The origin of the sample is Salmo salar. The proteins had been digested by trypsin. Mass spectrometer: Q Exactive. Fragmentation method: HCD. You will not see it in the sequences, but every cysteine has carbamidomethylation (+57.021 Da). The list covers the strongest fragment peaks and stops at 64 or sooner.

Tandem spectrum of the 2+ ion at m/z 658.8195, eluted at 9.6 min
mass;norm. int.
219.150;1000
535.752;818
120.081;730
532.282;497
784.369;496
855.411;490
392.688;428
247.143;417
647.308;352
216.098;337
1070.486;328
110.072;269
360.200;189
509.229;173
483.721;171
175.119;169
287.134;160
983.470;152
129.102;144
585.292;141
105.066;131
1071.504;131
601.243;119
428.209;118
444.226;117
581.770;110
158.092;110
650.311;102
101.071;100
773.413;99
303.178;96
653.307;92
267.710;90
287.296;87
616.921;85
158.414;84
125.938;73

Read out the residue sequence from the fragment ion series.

The precursor's neutral mass is 1315.624 Da, given m/z 658.8195 and charge 2+.

y series, reading in from the C-terminus, initial value water plus a proton (19.018):
y1 175.119: +156.101 = R
y2 303.178: +128.059 = Q
y3 360.200: +57.022 = G
y5 532.282: +172.082 = a gap that could be A + T
y6 647.308: +115.026 = D
y7 784.369: +137.061 = H
y8 855.411: +71.042 = A
y9 983.470: +128.059 = Q
y10 1070.486: +87.016 = S
MH+ minus the last y ion: 246.15 = a gap that could be F + V

Result: [gap 246.15]SQAHD[gap 172.082]GQR, incomplete where a mass is shown.

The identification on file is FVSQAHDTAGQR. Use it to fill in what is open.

- FV: calculated 246.137, observed 246.15
- TA: calculated 172.085, observed 172.082
Peptide mass: 1315.627 Da (calculated).

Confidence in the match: confident, 99%
Peak labels: {"y1": 175.119, "y2": 303.178, "y3": 360.200, "y5": 532.282, "y6": 647.308, "y7": 784.369, "y7++": 392.688, "y8": 855.411, "y8++": 428.209, "y9": 983.470, "y10": 1070.486, "y10++": 535.752, "y11++": 585.292, "b2": 247.143, "y1-NH3": 158.092, "y9-NH3++": 483.721, "b4-H2O": 444.226, "b6-NH3": 653.307, "a2": 219.150, "precursor-NH3++": 650.311, "SQ internal": 216.098, "SQA internal": 287.134, "imm. Q": 101.071, "imm. H": 110.072, "imm. F": 120.081}